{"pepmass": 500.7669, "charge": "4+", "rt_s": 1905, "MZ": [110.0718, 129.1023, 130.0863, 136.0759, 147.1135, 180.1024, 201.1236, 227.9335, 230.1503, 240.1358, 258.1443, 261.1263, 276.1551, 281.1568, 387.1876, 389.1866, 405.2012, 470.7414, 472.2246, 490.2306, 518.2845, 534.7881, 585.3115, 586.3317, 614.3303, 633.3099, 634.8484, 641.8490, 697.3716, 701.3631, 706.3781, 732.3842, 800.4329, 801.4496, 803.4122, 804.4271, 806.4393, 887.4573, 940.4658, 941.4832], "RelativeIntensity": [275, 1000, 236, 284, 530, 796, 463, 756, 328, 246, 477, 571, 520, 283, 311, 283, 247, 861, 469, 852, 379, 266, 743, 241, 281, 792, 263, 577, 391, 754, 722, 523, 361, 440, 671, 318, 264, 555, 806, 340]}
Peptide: IM(ox)QTVEITKHAVDIEEK (99%)
Modifications: oxidation on M2 | Calculated mass: 1999.0296 Da | Mass error: +4.4 ppm | Matched intensity: 71% | Backbone bonds with an ion: 15 of 16 | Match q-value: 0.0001 | Order not fixed by the main ion series: I1-M2
Fragment ions: immonium H = 110.0718 | y1-H2O = 129.1023 | y1-NH3 = 130.0863 | y1 = 147.1135 | internal TV = 201.1236 | internal TK = 230.1503 | y2-H2O = 258.1443 | b2 = 261.1263 | y2 = 276.1551 | y3-H2O = 387.1876 | b3 = 389.1866 | y3 = 405.2012 | y8²⁺ = 470.7414 | b4-H2O = 472.2246 | b4 = 490.2306 | y4 = 518.2845 | y9²⁺ = 534.7881 | y10²⁺ = 585.3115 | y5 = 633.3099 | b11²⁺ = 634.8484 | y11²⁺ = 641.8490 | y12-H2O²⁺ = 697.3716 | y12²⁺ = 706.3781 | y6 = 732.3842 | y7 = 803.4122 | y14²⁺ = 806.4393 | y8 = 940.4658

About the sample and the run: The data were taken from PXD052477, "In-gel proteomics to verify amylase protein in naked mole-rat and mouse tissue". The study's record names Mus musculus and Heterocephalus glaber. The sample: extract: in-gel tryptic digest. enzyme=trypsin. The instrument in this experiment was Orbitrap Exploris 480; ions were fragmented by HCD.